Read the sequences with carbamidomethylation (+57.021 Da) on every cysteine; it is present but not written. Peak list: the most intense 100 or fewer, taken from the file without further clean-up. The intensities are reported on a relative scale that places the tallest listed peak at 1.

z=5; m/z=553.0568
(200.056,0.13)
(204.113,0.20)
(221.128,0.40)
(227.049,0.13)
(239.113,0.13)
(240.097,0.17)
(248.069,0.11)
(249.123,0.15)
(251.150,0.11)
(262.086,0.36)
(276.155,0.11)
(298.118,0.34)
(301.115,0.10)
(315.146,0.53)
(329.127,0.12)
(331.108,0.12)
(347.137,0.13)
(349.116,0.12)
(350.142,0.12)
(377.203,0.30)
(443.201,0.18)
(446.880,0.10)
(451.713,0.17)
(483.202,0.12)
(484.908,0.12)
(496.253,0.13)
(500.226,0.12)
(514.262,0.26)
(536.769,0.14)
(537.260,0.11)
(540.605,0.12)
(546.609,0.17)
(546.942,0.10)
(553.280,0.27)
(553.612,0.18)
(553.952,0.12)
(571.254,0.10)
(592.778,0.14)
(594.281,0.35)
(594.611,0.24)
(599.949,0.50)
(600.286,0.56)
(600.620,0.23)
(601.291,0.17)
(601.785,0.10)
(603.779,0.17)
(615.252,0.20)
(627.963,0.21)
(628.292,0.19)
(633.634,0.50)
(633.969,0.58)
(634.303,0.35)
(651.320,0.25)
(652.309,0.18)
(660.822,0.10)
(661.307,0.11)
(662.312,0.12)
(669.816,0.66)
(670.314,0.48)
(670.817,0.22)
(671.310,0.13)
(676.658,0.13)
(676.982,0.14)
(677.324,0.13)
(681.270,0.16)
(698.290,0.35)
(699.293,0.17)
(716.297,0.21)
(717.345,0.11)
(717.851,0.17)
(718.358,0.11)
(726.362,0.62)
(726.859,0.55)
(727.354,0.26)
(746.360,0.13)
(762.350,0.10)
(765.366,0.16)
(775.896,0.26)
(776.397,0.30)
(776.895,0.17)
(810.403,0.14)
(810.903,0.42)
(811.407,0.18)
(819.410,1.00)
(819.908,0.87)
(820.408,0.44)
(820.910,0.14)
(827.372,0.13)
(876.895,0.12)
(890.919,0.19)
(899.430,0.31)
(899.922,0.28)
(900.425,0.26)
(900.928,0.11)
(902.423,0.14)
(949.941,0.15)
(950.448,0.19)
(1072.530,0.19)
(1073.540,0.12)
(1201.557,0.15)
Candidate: WQQGN(deam)TFTCSVLHEGLHNHHTEK (confidence 98%)
Modified residues: deamidation on N5 | Formula: C119H173N37O38S | Theoretical neutral mass: 2760.2463 Da | Mass error: +0.5 ppm | Backbone bonds with an ion: 19 of 22 | Order not shown by the fragments: W1-Q2, G15-L16, E22-K23
Peak assignments:
* 239.113 = int HT
* 248.069 = int CS
* 249.123 = y(4)-NH3 2+
* 251.150 = int LH
* 262.086 = int TC
* 276.155 = y(2)
* 298.118 = b(2)-NH3
* 301.115 = int QGN(deam)
* 315.146 = b(2)
* 329.127 = int CSV-H2O
* 331.108 = int TCS-H2O
* 347.137 = int CSV
* 349.116 = int TCS
* 377.203 = y(3)
* 443.201 = b(3)
* 446.880 = y(11) 3+
* 451.713 = y(7) 2+
* 483.202 = b(4)-NH3
* 496.253 = y(4)-H2O
* 500.226 = b(4)
* 514.262 = y(4)
* 536.769 = y(9) 2+
* 546.609 = y(14) 3+
* 546.942 = y(14) 3+ isotope
* 592.778 = y(10)-NH3 2+
* 599.949 = y(15) 3+
* 600.286 = y(15) 3+ isotope
* 600.620 = y(15) 3+ 2nd isotope
* 615.252 = b(5)
* 633.634 = y(16) 3+
* 633.969 = y(16) 3+ isotope
* 634.303 = y(16) 3+ 2nd isotope
* 651.320 = y(5)
* 660.822 = y(11)-H2O 2+
* 661.307 = y(11)-NH3 2+
* 669.816 = y(11) 2+
* 670.314 = y(11) 2+ isotope
* 670.817 = y(11) 2+ 2nd isotope
* 671.310 = y(11) 2+ 3rd isotope
* 698.290 = b(6)-H2O
* 699.293 = b(6)-H2O isotope
* 716.297 = b(6)
* 717.345 = y(12)-H2O 2+
* 717.851 = y(12)-NH3 2+
* 718.358 = y(12)-NH3 2+ isotope
* 726.362 = y(12) 2+
* 726.859 = y(12) 2+ isotope
* 727.354 = y(12) 2+ 2nd isotope
* 765.366 = y(6)
* 775.896 = y(13) 2+
* 776.397 = y(13) 2+ isotope
* 776.895 = y(13) 2+ 2nd isotope
* 810.403 = y(14)-H2O 2+
* 810.903 = y(14)-NH3 2+
* 811.407 = y(14)-NH3 2+ isotope
* 819.410 = y(14) 2+
* 819.908 = y(14) 2+ isotope
* 820.408 = y(14) 2+ 2nd isotope
* 820.910 = y(14) 2+ 3rd isotope
* 890.919 = y(15)-NH3 2+
* 899.430 = y(15) 2+
* 899.922 = y(15) 2+ isotope
* 900.425 = y(15) 2+ 2nd isotope
* 900.928 = y(15) 2+ 3rd isotope
* 902.423 = y(7)
* 949.941 = y(16) 2+
* 950.448 = y(16) 2+ isotope
* 1072.530 = y(9)
* 1073.540 = y(9) isotope
* 1201.557 = y(10)

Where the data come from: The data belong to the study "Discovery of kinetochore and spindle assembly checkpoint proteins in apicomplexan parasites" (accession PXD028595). Sample: Plasmodium berghei anka. Conditions of this sample: strain: ANKA; extract: immunoprecipitation (on-bead digest). Spectra were acquired on Q Exactive HF.